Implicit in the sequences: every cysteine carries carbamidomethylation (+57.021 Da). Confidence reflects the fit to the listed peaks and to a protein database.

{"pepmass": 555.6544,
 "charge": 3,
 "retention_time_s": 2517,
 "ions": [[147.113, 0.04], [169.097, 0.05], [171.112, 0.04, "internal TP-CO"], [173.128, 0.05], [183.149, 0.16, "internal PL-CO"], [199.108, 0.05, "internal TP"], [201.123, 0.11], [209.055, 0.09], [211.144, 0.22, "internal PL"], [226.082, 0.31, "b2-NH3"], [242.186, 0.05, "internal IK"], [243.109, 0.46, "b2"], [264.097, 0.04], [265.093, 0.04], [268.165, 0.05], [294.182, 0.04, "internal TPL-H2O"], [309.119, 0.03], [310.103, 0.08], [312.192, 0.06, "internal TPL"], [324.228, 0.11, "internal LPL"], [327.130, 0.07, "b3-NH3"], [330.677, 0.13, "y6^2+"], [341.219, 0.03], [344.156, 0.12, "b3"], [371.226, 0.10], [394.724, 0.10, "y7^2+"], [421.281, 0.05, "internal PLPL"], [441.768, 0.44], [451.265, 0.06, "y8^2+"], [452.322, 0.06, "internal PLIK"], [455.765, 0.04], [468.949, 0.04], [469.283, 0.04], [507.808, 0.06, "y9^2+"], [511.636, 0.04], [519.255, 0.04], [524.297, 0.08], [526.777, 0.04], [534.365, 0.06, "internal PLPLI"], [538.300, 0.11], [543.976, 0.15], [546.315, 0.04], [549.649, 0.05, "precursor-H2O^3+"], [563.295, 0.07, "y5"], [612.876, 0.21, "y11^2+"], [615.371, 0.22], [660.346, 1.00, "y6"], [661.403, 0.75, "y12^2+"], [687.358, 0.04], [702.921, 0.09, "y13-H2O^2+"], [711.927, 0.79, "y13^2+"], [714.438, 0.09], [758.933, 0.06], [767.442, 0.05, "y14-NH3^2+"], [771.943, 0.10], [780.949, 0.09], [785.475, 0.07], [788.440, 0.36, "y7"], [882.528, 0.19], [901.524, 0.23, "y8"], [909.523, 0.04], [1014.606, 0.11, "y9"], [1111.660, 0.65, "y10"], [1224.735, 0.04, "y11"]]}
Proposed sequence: NQTPLPLIKPYAGPR
ID confidence: very high, 99%
PTMs: none; Formula: C77H125N21O20; Monoisotopic mass: 1663.9410 Da; Precursor error: +0.2 ppm; Backbone bonds with an ion: 9 of 14; Protein match: Transcription initiation factor TFIID subunit 9B (TAF9B, Q9HBM6); Position in protein: 100-114; Organism: Homo sapiens; Residues the ladder does not order: N1-Q2, Y11-R15

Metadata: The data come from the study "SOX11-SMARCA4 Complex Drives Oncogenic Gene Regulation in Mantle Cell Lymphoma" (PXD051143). organism=Homo sapiens. Proteins were subjected to digestion with trypsin. The measurements used Orbitrap Fusion Lumos as the mass spectrometer and HCD for fragmentation.